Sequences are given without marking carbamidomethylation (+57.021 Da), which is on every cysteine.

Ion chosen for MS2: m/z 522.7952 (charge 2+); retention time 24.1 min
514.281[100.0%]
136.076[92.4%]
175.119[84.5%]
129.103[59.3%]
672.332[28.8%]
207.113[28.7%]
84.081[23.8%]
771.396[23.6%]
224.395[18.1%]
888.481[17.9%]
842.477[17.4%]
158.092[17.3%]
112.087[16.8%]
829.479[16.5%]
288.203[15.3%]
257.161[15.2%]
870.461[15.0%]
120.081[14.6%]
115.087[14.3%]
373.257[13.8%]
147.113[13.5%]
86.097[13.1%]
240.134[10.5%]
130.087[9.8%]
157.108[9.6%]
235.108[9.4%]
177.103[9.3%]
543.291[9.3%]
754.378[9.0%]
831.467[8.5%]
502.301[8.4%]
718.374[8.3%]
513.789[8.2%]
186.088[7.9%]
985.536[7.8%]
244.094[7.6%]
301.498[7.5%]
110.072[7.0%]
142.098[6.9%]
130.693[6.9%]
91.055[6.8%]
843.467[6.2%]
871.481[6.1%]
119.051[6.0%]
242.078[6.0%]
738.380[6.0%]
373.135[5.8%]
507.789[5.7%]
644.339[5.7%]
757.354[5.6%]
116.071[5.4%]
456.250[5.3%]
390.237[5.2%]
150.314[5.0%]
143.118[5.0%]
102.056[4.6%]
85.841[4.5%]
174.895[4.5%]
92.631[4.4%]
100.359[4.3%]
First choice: RGLSEEVVR (confidence 99%)
Mods: none; Calculated monoisotopic mass: 1043.5724 Da; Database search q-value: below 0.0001; Neutral mass: 1043.576 Da
Identified fragments: 86.097 (imm L/I) | 102.056 (imm E) | 112.087 (imm R-NH3) | 157.108 (y1-H2O) | 158.092 (y1-NH3) | 175.119 (y1) | 257.161 (y2-NH3) | 373.257 (y3) | 502.301 (y4) | 513.789 (precursor-H2O++) | 514.281 (precursor-NH3++) | 543.291 (b5) | 644.339 (a6) | 672.332 (b6) | 718.374 (y6) | 754.378 (b7-NH3) | 771.396 (b7) | 831.467 (y7) | 842.477 (a8) | 870.461 (b8) | 888.481 (y8)

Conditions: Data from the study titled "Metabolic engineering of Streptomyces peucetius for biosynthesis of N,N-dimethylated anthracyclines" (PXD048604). The origin of the sample is Streptomyces peucetius subsp. caesius. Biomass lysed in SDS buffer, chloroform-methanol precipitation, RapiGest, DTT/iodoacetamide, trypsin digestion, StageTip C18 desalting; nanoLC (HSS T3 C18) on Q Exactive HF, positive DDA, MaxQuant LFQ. Digested with trypsin. Mass spectrometer: Q Exactive HF. Fragmentation method: HCD.